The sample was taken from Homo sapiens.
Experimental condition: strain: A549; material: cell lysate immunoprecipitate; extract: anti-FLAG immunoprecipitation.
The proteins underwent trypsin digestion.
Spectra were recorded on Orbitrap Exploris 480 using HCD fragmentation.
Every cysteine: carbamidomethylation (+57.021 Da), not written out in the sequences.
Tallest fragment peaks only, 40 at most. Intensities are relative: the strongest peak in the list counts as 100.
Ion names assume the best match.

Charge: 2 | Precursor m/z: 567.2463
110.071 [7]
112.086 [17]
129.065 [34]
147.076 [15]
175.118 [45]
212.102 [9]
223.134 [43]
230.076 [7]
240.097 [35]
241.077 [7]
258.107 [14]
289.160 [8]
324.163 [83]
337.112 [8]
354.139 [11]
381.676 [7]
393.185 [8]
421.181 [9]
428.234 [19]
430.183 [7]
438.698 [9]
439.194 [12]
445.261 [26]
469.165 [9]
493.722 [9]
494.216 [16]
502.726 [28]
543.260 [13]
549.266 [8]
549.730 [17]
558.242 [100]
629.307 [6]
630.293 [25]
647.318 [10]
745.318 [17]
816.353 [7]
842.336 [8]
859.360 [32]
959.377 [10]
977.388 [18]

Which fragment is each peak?
y1 (175.118), y3 (445.261), y5 (647.318), y5 2+ (324.163), y6 2+ (381.676), y7 2+ (438.698), y8 2+ (502.726), b2 (258.107), b8 (959.377), y3-NH3 (428.234), y4-NH3 (543.260), y5-H2O (629.307), y5-NH3 (630.293), y6-NH3 (745.318), y7-NH3 (859.360), y7-NH3 2+ (430.183), y8-H2O 2+ (493.722), y8-NH3 2+ (494.216), b2-H2O (240.097), b3-H2O (354.139), b4-H2O (469.165), parent-H2O 2+ (558.242), internal ND (230.076), Imm-R-NH3 (112.086)

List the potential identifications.
#1 EQNDSDNRR | 0.99